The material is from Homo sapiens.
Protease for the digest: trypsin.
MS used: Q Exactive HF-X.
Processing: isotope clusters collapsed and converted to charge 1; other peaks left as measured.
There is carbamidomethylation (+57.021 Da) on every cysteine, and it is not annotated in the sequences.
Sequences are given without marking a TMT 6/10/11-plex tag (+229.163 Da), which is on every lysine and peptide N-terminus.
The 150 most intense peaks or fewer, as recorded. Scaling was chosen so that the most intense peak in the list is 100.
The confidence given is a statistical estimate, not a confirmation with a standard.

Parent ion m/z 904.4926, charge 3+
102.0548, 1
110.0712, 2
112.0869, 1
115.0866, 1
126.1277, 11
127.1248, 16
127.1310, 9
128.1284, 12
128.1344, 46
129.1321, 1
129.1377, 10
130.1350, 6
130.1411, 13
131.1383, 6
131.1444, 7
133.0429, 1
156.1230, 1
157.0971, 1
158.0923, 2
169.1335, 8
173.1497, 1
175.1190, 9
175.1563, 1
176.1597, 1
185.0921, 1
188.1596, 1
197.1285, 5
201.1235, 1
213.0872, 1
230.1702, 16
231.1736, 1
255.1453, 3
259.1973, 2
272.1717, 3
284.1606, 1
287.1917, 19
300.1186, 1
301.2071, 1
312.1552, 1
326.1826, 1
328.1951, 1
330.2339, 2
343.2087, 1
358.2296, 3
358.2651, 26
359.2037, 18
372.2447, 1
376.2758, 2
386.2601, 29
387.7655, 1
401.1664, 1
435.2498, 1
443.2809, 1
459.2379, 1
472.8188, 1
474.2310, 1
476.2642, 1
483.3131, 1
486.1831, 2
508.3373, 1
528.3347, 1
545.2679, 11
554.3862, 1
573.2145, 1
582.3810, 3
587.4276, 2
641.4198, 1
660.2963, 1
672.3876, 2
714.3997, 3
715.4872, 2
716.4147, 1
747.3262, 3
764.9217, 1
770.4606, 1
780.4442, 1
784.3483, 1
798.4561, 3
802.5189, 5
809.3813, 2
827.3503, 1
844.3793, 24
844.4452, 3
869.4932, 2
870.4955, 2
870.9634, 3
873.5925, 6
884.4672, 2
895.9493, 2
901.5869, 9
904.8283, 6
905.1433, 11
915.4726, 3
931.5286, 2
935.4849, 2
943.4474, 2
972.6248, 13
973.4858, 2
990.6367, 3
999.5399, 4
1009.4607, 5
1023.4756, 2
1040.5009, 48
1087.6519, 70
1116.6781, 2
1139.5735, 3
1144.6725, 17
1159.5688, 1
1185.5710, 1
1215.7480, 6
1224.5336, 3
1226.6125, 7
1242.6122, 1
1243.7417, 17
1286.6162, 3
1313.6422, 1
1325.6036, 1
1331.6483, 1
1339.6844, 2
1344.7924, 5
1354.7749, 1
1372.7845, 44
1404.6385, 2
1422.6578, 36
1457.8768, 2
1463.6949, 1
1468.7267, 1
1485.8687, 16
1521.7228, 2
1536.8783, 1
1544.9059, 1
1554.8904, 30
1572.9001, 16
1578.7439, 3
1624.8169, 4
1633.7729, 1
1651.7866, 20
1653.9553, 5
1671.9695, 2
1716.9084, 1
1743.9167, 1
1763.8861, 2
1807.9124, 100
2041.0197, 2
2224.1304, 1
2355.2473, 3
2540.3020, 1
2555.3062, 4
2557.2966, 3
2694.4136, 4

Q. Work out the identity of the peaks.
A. y_1 = 175.12, y_2 = 272.17, y_3 = 359.20, y_4 = 474.23, y_5 = 545.27, y_6 = 660.30, y_7 = 747.33, y_8 = 844.38, y_9 = 943.45, y_10 = 1040.50, y_11 = 1139.57, y_12 = 1226.61, y_13 = 1339.68, y_14 = 1468.73, y_16 = 1624.82, b_1 = 587.43, b_2 = 715.49, b_3 = 802.52, b_4 = 901.59, b_5 = 972.62, b_6 = 1087.65, b_7 = 1144.67, b_8 = 1243.74, b_9 = 1372.78, b_10 = 1485.87, b_11 = 1572.90, b_12 = 1671.97, y_1-17 = 158.09, y_2-17 = 255.15, y_8-17 = 827.35, y_10-17 = 1023.48, b_9-18 = 1354.77, b_11-18 = 1554.89, b_12-18 = 1653.96, a_4 = 873.59, a_7 = 1116.68, a_8 = 1215.75, a_9 = 1344.79, a_10 = 1457.88, a_11 = 1544.91, GV internal = 157.10, VP-28 internal = 169.13, PS internal = 185.09, VP internal = 197.13, IS internal = 201.12, SVP internal = 284.16, PSD internal = 300.12, N(deam)GVE internal = 401.17, PSDAD internal = 486.18, PSDADS internal = 573.21, Imm-E = 102.05, Imm-R-17 = 112.09, tag ion = 230.17, reporter = 126.13, reporter = 127.12, reporter = 127.13, reporter = 128.13, reporter = 128.13, reporter = 129.13, reporter = 129.14, reporter = 130.14, reporter = 130.14, reporter = 131.14, reporter = 131.14, tag ion iso1 = 231.17

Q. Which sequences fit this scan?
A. KQSVAN(deam)GVEISVPVPSDADSPR [99%]

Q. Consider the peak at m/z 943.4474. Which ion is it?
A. That's y_9 at m/z 943.4474, in other words the last 9 residues (VPSDADSPR), charge 1+.

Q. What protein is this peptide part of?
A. AP-1 complex subunit mu-2 (AP1M2, Q9Y6Q5), residues 303 to 324.